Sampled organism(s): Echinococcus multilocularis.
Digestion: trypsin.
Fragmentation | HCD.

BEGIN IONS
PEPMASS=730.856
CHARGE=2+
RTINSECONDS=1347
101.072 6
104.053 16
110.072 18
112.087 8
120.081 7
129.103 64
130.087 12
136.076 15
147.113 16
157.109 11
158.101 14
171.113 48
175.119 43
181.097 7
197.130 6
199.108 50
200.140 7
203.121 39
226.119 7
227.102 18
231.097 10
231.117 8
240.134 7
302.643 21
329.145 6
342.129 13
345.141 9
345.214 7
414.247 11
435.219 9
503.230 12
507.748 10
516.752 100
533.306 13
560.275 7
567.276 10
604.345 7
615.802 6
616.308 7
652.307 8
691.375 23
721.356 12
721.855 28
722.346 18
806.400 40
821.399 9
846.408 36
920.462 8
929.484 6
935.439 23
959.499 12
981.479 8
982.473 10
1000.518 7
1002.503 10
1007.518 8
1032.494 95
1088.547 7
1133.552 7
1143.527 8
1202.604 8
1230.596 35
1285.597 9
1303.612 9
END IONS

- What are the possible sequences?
  MVPTPEDSATASVR (confidence 99%)

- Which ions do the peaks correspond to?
  y(10)^2 = 516.752, y(10) = 1032.494, int PT = 199.108, int PT-CO = 171.113, y(1) = 175.119, y(8) = 806.400, a(2) = 203.121, y(12) = 1230.596, precursor-H2O^2 = 721.855, y(9) = 935.439, y(7) = 691.375, int PE = 227.102, precursor-NH3^2 = 722.346, M immonium = 104.053, y(5) = 533.306, int PED = 342.129, y(1)-H2O = 157.109, y(4)-H2O = 414.247, y(10)-H2O^2 = 507.748, y(11)^2 = 567.276, b(2) = 231.117, R-NH3 immonium = 112.087, y(6) = 604.345, y(12)^2 iso1 = 616.308, y(11) = 1133.552, int PT-H2O = 181.097, int VP = 197.130, y(12)^2 = 615.802